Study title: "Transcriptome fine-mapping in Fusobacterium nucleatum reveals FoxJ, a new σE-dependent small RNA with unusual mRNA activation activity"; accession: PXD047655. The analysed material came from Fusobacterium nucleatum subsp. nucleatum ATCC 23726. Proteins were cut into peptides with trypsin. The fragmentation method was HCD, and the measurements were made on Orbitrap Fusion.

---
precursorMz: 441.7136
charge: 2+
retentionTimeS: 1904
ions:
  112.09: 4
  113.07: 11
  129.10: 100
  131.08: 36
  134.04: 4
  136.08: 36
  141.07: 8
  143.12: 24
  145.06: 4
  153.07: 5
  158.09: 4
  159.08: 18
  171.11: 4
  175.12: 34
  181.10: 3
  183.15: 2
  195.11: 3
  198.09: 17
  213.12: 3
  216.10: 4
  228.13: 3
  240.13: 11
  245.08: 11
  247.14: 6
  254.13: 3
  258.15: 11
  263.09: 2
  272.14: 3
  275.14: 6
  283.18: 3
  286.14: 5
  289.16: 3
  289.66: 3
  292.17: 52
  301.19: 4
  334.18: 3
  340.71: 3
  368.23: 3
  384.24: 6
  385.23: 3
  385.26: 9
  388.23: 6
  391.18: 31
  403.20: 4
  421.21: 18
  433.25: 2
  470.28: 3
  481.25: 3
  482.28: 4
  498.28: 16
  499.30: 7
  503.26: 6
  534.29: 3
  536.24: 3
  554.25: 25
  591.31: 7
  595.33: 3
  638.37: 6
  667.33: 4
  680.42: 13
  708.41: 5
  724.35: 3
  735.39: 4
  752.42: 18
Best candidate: ASGIYKED
How sure: near certain, 99%
Calculated monoisotopic mass: 881.4131 Da
Bond coverage: 6 of 7
Protein match: Citrate lyase subunit beta (citE, D5RB16)
Species: Fusobacterium nucleatum
Peak annotations: 131.08 [a2], 134.04 [y1], 136.08 [imm(Y)], 141.07 [b2-H2O], 159.08 [b2], 198.09 [b3-H2O], 216.10 [b3], 240.13 [internal SGI-H2O], 245.08 [y2-H2O], 258.15 [internal SGI], 263.09 [y2], 334.18 [internal GIY], 391.18 [y3], 403.20 [internal YKE-H2O], 421.21 [internal YKE], 534.29 [internal IYKE], 536.24 [y4-H2O], 554.25 [y4], 667.33 [y5], 724.35 [y6]